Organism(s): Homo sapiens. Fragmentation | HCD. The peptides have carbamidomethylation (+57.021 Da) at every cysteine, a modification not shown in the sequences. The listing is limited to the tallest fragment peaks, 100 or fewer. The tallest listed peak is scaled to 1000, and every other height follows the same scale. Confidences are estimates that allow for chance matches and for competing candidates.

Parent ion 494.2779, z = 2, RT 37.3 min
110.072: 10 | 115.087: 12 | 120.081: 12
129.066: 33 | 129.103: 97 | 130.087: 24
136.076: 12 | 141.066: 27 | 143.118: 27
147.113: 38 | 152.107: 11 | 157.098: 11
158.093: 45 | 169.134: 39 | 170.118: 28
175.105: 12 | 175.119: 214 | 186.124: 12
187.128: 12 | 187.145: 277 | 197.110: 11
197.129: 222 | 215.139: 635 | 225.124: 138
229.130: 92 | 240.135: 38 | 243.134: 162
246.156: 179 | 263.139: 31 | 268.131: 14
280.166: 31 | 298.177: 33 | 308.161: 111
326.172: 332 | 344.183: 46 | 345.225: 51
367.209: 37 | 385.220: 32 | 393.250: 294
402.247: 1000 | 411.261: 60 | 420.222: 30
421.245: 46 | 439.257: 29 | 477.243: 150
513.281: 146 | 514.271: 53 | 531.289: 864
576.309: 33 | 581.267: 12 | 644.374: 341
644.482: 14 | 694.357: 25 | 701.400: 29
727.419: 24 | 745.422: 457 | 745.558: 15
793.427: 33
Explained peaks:
- 175.119: y1 +R
- 246.156: y2 +A
- 345.225: y3 +V
- 402.247: y4 +G
- 531.289: y5 +E
- 644.374: y6 +L
- 745.422: y7 +T
- 243.134: b2 +EL
- 344.183: b3 +T
- 158.093: y1-NH3
- 229.130: y2-NH3
- 385.220: y4-NH3
- 513.281: y5-H2O
- 421.245: y8-NH3 2+
- 225.124: b2-H2O
- 326.172: b3-H2O
- 439.257: b4-H2O
- 215.139: a2
- 129.103: int. GV-CO
- 157.098: int. GV
Proposed peptides: {"ELTLEGVAR": 0.99}
Modifications: none | Monoisotopic mass: 986.5397 Da | Explained intensity: 72% | Cleavages seen: 7 of 8 | Protein match: NAD-dependent protein deacetylase sirtuin-2 (SIRT2, Q8IXJ6) | Organism: Homo sapiens | Observed mass: 986.541 Da